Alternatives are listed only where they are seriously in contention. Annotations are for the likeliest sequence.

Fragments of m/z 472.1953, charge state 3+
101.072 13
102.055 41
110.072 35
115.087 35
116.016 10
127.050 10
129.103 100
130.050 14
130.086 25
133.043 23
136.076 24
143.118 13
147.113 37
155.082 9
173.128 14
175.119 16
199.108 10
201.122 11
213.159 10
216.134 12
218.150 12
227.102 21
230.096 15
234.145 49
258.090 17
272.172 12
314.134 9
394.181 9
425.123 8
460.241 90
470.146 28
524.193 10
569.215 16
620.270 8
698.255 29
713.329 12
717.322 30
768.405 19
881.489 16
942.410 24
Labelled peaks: [(129.103, "y1-H2O"), (460.241, "y4"), (234.145, "y2"), (102.055, "imm E"), (147.113, "y1"), (110.072, "imm H"), (717.322, "y6"), (698.255, "b5"), (470.146, "b3"), (130.086, "y1-NH3"), (133.043, "imm C(cam)"), (227.102, "int EP"), (258.090, "int PC[Carbamidomethyl]"), (569.215, "b4"), (230.096, "int PC[Carbamidomethyl]-CO"), (216.134, "y2-H2O"), (199.108, "int EP-CO"), (314.134, "int PES"), (620.270, "y5")]
Putative peptide: [Carbamidomethyl]-DC[Carbamidomethyl]HVEPC[Carbamidomethyl]PESK
Confidence: tentative
Also possible: DC[Carbamidomethyl]H[Carbamidomethyl]VEPC[Carbamidomethyl]PESK - speculative; D[Carbamidomethyl]C[Carbamidomethyl]HVEPC[Carbamidomethyl]PESK - speculative
The peaks do not settle the modification site.
Precursor neutral mass: 1413.564 Da

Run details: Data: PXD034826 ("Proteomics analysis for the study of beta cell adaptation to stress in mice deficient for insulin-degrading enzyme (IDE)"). This one is from Mus musculus. Sample details: strain: NOD; material: pancreatic islets. The proteins were cleaved with trypsin. Spectrometer: timsTOF. The software merged each recognised isotope cluster into one peak at charge 1.